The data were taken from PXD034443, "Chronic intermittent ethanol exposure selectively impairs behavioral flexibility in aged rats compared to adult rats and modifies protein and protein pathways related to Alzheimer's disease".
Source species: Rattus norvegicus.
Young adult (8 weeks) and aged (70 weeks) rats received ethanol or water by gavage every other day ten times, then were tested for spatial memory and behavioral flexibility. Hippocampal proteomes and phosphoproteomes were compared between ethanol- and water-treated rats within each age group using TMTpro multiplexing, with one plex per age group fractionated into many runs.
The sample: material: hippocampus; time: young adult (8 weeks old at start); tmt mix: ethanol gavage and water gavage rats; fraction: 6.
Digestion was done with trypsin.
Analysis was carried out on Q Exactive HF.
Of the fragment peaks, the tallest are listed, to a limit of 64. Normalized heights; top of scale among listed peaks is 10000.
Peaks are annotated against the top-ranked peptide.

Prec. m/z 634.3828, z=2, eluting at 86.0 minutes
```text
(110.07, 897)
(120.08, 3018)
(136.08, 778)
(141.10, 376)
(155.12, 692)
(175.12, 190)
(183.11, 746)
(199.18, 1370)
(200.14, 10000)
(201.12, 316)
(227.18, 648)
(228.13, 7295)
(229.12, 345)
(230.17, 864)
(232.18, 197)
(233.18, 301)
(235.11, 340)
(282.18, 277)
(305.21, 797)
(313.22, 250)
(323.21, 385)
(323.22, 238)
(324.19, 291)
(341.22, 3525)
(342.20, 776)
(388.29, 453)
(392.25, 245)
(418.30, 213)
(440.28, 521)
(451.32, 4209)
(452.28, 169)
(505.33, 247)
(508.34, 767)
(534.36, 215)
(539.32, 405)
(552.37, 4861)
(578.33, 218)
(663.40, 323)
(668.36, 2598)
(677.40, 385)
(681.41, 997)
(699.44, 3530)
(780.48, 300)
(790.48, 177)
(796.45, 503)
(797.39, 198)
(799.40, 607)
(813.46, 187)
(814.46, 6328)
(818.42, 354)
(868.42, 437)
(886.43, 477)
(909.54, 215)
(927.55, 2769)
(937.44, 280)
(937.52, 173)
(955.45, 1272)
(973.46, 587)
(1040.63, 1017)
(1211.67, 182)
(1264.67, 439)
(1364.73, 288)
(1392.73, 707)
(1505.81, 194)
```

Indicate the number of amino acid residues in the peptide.
The peptide is 8 residues long.

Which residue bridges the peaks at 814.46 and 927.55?
The gap amounts to 113.09; the matching residue is leucine or isoleucine (L/I) at residue mass 113.08.

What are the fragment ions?
| m/z | ion |
|---|---|
| 451.32 | y1+ |
| 552.37 | y2+ |
| 699.44 | y3+ |
| 814.46 | y4+ |
| 927.55 | y5+ |
| 1040.63 | y6+ |
| 228.13 | b2+ |
| 341.22 | b3+ |
| 534.36 | y2-H2O+ |
| 796.45 | y4-H2O+ |
| 909.54 | y5-H2O+ |
| 323.21 | b3-H2O+ |
| 324.19 | b3-NH3+ |
| 200.14 | a2+ |
| 313.22 | a3+ |
| 199.18 | internal IL-CO |
| 201.12 | internal ID-CO |
| 227.18 | internal IL |
| 229.12 | internal ID |
| 342.20 | internal LID |
| 120.08 | Imm-F |
| 305.21 | whole tag |

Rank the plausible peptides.
#1 NILIDFTK[TMTpro] (99%)

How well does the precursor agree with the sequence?
+0.2 ppm, based on a calculated m/z of 634.3827.

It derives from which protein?
Hexokinase-2 (Hk2, P27881), residues 756 to 763 (not unique: other genes encoding it, 1).

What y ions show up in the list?
y1, y2, y3, y4, y5 and y6.

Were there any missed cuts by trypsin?
None were missed.